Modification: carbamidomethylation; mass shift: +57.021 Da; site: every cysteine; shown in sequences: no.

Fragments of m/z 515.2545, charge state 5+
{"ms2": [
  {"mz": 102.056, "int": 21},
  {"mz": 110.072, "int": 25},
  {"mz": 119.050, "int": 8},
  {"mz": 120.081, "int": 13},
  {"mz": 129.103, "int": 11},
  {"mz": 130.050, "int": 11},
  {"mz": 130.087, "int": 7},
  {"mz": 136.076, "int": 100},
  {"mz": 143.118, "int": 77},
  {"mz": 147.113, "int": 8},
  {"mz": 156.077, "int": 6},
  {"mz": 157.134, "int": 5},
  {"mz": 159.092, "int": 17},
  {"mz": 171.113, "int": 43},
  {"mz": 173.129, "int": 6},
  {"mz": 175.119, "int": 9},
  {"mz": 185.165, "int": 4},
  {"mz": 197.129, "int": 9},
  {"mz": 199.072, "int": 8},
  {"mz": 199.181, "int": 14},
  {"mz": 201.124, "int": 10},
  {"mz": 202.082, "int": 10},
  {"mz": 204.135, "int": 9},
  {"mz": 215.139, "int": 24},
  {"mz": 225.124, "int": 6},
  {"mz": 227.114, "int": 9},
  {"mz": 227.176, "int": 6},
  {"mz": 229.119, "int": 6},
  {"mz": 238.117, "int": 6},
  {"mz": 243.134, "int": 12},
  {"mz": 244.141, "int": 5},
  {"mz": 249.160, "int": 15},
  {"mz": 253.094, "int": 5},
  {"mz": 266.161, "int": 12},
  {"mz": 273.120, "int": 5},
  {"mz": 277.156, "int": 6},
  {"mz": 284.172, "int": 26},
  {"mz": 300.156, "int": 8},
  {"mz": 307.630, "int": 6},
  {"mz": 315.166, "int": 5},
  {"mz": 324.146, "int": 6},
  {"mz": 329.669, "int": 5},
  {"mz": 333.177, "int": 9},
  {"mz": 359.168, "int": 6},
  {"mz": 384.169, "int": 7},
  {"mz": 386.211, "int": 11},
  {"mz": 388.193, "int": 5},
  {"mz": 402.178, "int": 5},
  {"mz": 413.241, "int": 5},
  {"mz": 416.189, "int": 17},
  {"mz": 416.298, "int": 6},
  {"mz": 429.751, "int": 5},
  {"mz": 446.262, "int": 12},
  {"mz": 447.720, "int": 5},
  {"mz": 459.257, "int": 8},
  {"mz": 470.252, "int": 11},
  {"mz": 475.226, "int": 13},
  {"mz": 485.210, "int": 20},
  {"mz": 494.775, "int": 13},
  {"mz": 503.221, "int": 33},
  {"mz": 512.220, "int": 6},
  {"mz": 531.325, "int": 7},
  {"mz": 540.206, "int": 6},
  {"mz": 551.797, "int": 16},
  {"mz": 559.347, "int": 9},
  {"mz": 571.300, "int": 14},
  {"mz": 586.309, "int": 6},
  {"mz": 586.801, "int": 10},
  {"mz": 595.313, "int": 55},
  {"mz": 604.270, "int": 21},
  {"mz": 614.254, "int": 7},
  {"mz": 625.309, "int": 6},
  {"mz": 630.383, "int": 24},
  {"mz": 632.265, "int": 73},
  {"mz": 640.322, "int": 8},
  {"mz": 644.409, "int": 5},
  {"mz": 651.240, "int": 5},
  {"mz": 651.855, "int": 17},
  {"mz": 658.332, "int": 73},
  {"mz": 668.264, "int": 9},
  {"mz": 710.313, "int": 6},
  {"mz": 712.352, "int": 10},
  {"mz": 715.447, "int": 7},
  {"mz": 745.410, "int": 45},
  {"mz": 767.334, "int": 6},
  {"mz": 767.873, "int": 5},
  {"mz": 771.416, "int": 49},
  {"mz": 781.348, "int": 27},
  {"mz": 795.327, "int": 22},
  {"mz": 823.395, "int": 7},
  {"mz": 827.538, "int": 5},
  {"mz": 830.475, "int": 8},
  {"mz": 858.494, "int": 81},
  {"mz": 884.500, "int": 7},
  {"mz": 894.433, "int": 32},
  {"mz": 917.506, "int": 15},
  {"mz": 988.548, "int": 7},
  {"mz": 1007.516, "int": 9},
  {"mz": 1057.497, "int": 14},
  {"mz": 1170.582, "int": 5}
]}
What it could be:
  SRDGSEYLIQHDSEAIISTWHK	confident
Modified residues: none
Elemental formula: C112H170N32O38
Monoisotopic mass: 2571.2354 Da
Precursor mass error: +0.3 ppm
Intensity explained: 44%
Taxon: Homo sapiens
Observed mass: 2571.236 Da
Stretches of unproven order: S1-R2, L8-Q10, H11-D12, S13-A15
Annotated peaks:
  147.11 y1
  284.17 y2
  470.25 y3
  571.30 y4
  658.33 y5
  329.67 y5^2
  771.42 y6
  386.21 y6^2
  884.50 y7
  586.31 y10^2
  712.35 y12^2
  244.14 b2
  359.17 b3
  416.19 b4
  503.22 b5
  632.27 b6
  795.33 b7
  129.10 y1-H2O
  130.09 y1-NH3
  266.16 y2-H2O
  640.32 y5-H2O
  767.87 y13-NH3^2
  227.11 b2-NH3
  485.21 b5-H2O
  614.25 b6-H2O
  307.63 b6-H2O^2
  388.19 a4
  475.23 a5
  604.27 a6
  767.33 a7
  102.06 immonium E
  110.07 immonium H
  136.08 immonium Y
  159.09 immonium W

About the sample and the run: The sample derives from Homo sapiens. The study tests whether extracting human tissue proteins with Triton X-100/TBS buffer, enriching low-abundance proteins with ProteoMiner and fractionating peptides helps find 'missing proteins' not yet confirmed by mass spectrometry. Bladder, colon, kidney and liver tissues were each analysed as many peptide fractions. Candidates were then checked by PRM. Conditions of this sample: material: bladder tissue; method: LC-MS/MS, Q Exactive HF. Enzyme: trypsin. The fragments were produced by HCD.